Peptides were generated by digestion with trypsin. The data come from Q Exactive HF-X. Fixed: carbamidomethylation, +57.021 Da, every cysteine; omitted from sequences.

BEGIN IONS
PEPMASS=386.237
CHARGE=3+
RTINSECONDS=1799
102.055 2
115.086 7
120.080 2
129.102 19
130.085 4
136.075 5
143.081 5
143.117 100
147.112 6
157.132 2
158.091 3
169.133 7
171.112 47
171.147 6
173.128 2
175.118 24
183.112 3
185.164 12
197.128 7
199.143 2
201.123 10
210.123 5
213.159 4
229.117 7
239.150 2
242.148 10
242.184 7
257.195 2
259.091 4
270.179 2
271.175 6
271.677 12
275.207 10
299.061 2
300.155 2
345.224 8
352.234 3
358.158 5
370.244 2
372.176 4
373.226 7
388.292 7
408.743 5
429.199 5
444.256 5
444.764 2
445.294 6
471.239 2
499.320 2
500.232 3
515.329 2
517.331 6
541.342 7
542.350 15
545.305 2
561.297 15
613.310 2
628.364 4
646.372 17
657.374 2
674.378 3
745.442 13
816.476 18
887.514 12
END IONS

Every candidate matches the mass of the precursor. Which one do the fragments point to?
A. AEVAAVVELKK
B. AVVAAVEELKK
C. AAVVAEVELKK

Candidate B: AVVAAVEELKK. Ion matches (b and y): 5 for A, 13 for B and 10 for C.

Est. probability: 99%
Fragment annotation:
* 102.055 = imm(E)
* 115.086 = int(AA-CO)
* 129.102 = y1-H2O+
* 130.085 = y1-NH3+
* 143.081 = int(AA)
* 143.117 = a2+
* 147.112 = y1+
* 171.112 = b2+
* 171.147 = int(VV-CO)
* 199.143 = int(VV)
* 201.123 = int(VE-CO)
* 229.117 = int(VE)
* 242.148 = int(VAA)
* 242.184 = a3+
* 257.195 = y2-H2O+
* 259.091 = int(EE)
* 270.179 = b3+
* 275.207 = y2+
* 300.155 = int(AVE)
* 358.158 = int(VEE)
* 372.176 = int(EEL)
* 373.226 = y6++
* 388.292 = y3+
* 408.743 = y7++
* 429.199 = int(AVEE)
* 444.256 = y8++
* 499.320 = y4-H2O+
* 517.331 = y4+
* 628.364 = y5-H2O+
* 646.372 = y5+
* 745.442 = y6+
* 816.476 = y7+
* 887.514 = y8+